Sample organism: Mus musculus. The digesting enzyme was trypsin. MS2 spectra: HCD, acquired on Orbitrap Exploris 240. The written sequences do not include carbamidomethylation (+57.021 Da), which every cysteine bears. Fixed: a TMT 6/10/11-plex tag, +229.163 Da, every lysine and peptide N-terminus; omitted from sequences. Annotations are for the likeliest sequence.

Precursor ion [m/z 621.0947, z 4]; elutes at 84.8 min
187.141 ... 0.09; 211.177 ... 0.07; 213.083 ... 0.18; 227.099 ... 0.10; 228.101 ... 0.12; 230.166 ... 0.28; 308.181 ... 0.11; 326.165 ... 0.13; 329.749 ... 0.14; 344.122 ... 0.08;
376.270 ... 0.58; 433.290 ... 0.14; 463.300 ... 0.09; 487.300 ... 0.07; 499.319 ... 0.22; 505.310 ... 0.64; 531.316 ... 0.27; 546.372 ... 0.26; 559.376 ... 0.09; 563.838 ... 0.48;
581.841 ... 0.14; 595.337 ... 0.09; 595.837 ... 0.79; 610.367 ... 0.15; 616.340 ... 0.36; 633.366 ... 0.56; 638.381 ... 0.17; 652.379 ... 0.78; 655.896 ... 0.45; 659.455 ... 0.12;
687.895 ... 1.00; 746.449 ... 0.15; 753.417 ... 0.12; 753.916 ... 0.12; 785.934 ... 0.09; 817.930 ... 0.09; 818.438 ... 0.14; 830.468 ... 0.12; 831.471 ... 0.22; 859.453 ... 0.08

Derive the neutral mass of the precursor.
Multiplying (m/z − 1.00728) by 4 gives a neutral mass of 2480.350 Da.

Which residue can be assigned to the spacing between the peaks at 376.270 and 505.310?
The gap comes to 129.040. The residue that fits is glutamate (E), residue mass 129.043.

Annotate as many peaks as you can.
230.17	cleaved tag
308.18	y(3)-H2O(2+)
376.27	y(1)
487.30	y(2)-H2O
505.31	y(2)
531.32	b(5)(2+)
595.84	b(6)(2+)
616.34	y(3)-NH3
633.37	y(3)
652.38	b(7)(2+)
687.90	b(8)(2+)
746.45	y(4)
753.42	b(9)(2+)
753.92	b(9)(2+) iso1
817.93	b(10)(2+)
818.44	b(10)(2+) iso1
830.47	y(5)-NH3
859.45	b(11)-H2O(2+)

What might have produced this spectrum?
{"KVM(+15.99)LDELAMETLQEK": 0.99}

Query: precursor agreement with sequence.
A theoretical m/z of 621.1032 puts the error at -13.8 ppm.

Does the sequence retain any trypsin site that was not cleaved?
1 in total, after K1.

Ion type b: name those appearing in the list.
b5, b6, b7, b8, b9 and b10.